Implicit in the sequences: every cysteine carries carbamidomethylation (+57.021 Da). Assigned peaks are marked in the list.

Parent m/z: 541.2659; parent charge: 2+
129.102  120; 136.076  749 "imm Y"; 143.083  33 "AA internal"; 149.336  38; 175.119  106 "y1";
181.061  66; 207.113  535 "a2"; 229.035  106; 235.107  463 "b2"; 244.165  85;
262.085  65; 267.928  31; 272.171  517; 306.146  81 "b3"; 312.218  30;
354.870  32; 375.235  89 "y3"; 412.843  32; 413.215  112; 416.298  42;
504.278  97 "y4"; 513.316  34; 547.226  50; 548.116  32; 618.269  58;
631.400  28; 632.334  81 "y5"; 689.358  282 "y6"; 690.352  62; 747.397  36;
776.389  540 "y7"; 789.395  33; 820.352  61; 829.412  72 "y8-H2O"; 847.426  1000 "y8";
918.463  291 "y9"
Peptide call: YAASGQESLR (almost certain, 99%)
Molecular formula: C45H72N14O17
Theoretical neutral mass: 1080.5200 Da
Share of listed intensity explained: 73%
Bond coverage: 8 of 9
From protein: Rho GTPase-activating protein 32 (ARHGAP32, A7KAX9)
Location: 1927-1936
Observed mass: 1080.517 Da

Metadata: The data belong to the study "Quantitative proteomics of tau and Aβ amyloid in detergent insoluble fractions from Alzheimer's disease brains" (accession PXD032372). Organism(s): Homo sapiens. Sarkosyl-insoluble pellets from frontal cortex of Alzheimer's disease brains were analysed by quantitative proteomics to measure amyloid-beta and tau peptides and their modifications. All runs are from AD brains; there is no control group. Sample conditions: material: frontal cortex; clinical group: Alzheimer's disease. Enzyme used for proteolysis: trypsin. Recorded with HCD fragmentation (instrument: Orbitrap Eclipse).